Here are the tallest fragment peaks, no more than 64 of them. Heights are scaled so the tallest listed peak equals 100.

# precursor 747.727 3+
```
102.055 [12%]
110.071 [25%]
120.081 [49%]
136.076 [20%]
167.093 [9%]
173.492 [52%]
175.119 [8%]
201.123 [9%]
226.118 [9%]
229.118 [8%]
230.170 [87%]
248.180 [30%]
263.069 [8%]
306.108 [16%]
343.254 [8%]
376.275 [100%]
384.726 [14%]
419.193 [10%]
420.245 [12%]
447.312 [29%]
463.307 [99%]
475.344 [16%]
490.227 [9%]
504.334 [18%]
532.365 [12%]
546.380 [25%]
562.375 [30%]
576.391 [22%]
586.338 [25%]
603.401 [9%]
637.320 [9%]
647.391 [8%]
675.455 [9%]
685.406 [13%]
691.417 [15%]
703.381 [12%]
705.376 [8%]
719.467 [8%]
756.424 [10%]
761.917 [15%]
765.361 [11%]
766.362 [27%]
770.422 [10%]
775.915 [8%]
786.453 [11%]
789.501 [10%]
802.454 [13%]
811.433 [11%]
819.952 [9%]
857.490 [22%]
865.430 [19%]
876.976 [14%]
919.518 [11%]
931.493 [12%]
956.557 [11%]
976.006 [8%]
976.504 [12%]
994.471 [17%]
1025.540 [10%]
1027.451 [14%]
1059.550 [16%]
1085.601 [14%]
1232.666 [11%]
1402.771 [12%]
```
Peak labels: 102.055 -> immonium E | 120.081 -> immonium F | 230.170 -> cleaved tag | 376.275 -> y1 | 447.312 -> y2 | 546.380 -> y3 | 637.320 -> b3 | 766.362 -> b4 | 865.430 -> b5 | 994.471 -> b6
Top candidate: [TMT6plex]-EFMEVEEGTDVSIVAK[TMT6plex]
How sure: 90%
Alternatives: none in contention
PTMs: a TMT 6/10/11-plex tag on the N-terminus and a TMT 6/10/11-plex tag on K16; Formula: C93[13C]8H163N19[15N]2O33S; Matched intensity: 31%; Backbone bonds with an ion: 7 of 15; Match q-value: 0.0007; Precursor neutral mass: 2240.159 Da
Looks chimeric with: [TMT6plex]-LGADVTAVEFLGHVGGIGIDM[Oxidation]EVSK[TMT6plex], charge 4, m/z 747.91; its peaks: 463.307 -> y2 | 562.375 -> y3 | 586.338 -> b4 | 685.406 -> b5 | 691.417 -> y4 | 786.453 -> b6 | 857.490 -> b7 | 956.557 -> b8 | 1085.601 -> b9 | 1232.666 -> b10 | 1402.771 -> b12

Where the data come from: Species of origin: Sus scrofa domesticus. Sample details: strain: Large White; material: myocardial tissue. Proteins were subjected to digestion with trypsin. Instrument: Orbitrap Fusion, HCD.